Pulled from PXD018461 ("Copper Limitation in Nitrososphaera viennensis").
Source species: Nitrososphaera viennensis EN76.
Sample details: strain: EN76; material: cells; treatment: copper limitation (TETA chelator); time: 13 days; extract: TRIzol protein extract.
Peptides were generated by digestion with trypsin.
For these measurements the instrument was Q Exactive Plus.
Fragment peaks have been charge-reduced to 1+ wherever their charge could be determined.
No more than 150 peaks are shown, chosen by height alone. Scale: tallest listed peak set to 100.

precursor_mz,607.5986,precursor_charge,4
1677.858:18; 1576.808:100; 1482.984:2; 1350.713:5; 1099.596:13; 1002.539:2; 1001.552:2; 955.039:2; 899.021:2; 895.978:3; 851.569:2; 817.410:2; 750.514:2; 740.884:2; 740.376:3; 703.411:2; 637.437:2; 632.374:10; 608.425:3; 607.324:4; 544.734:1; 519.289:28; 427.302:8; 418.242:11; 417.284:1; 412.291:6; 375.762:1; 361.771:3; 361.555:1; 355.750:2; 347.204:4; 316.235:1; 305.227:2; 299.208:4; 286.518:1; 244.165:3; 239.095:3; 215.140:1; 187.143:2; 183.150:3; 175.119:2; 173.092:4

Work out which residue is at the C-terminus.
It is arginine (R).

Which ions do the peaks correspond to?
175.119: y1 | 347.204: y3 | 418.242: y4 | 519.289: y5 | 632.374: y6 | 703.411: y7 | 1350.713: y12 | 740.376: y13^2 | 1576.808: y14 | 1677.858: y15 | 895.978: y16^2 | 299.208: b3 | 427.302: b4 | 637.437: b6 | 750.514: b7 | 375.762: b7^2 | 851.569: b8 | 955.039: b17^2 | 417.284: b8-18^2 | 173.092: int(TA) | 187.143: int(LT-28) | 215.140: int(LT) | 740.884: y13^2 M+1

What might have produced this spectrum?
KGLKPLLTPEERAQYAITAATR [almost certain, 99%]

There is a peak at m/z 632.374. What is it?
At m/z 632.374: y6, corresponding to the last 6 residues (ITAATR), charge 1+.

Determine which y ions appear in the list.
y1, y3, y4, y5, y6, y7, y12, y13, y14, y15 and y16.